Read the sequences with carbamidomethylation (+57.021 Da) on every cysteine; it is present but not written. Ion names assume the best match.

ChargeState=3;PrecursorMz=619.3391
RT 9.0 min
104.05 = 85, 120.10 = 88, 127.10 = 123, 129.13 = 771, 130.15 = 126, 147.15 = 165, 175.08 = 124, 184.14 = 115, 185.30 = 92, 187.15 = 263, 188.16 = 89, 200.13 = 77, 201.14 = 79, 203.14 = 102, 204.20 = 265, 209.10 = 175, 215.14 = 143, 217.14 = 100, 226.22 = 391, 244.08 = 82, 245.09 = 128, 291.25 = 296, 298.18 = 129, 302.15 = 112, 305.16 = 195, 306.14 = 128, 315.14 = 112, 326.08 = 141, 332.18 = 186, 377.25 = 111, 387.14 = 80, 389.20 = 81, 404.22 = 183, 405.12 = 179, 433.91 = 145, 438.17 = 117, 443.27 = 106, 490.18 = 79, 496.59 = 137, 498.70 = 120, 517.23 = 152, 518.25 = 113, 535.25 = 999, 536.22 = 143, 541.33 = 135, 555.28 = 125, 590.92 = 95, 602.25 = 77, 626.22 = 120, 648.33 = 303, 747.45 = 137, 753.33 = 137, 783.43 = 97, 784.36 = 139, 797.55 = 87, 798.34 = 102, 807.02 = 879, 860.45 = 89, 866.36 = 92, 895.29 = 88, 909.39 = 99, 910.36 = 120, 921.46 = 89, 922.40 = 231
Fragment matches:
ion	m/z
y1 +K	147.15
y2 +G	204.20
y3 +S	291.25
y4 +F	438.17
y5 +P	535.25
y6 +I	648.33
y7 +V	747.45
y8 +L	860.45
y15 2+	807.02
b2 +DK	244.08
b7	797.55
b9 2+ +AQ	498.70
b10 2+ +L	555.28
b14 2+	783.43
y1-H2O	129.13
y2-NH3	187.15
b2-H2O	226.22
Imm-F	120.10
y5 13C	536.22
Peptide: DKPNRGEAQLVIPFSGK, high
PTMs: none
Chemical formula: C82H134N24O25
Precursor mass error: +0.1 ppm
Backbone bonds with an ion: 10 of 16
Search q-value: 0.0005

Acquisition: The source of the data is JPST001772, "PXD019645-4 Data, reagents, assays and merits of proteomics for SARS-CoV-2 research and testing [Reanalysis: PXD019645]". Peptides were produced with trypsin as the protease. Data acquired on Orbitrap Fusion Lumos. Fragments were measured at unit resolution, so match them within 0.5 m/z.